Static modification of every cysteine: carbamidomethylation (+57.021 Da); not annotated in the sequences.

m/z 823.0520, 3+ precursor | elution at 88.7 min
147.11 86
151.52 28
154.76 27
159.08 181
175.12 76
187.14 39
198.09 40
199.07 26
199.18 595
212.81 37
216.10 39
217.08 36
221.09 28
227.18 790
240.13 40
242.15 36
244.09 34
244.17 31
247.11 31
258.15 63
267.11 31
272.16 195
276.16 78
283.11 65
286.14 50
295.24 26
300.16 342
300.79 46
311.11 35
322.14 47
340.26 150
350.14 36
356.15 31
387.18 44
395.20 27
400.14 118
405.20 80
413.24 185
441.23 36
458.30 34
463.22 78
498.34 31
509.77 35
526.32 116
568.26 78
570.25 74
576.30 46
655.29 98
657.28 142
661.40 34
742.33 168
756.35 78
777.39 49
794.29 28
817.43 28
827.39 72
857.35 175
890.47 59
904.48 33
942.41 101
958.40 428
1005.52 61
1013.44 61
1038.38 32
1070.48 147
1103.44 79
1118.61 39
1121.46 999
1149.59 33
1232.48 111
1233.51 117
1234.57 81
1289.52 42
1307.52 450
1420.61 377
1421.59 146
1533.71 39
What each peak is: {"y11": 1070.48, "y6": 657.28, "y3": 400.14, "y12": 1233.51, "y9": 942.41, "y8-H2O²⁺": 405.20, "y7": 756.35, "y5": 570.25, "y8": 827.39, "a2": 283.11, "y10": 1013.44, "b7": 890.47, "b6": 777.39, "b2": 311.11, "b8²⁺": 509.77, "b2-CH4SO": 247.11}
Putative peptide: M[Oxidation]YQKPIIQSEYGADAVSGLHED
ID confidence: 90%
Next best: none
Elemental formula: C107H163N27O38S; Monoisotopic mass: 2466.1373 Da; Share of listed intensity explained: 15%; Cleavages seen: 13 of 21; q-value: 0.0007; Observed mass: 2466.134 Da; Cleavage: one end was not made by the enzyme

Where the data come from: Biological source: Rattus norvegicus. Sample details: strain: Sprague-Dawley; material: liver; treatment: none (standard diet alone); dose: 0 mg/kg body weight; medium: standard diet; time: 12 weeks. Protease: trypsin. MS/MS on Q Exactive, fragmentation by HCD.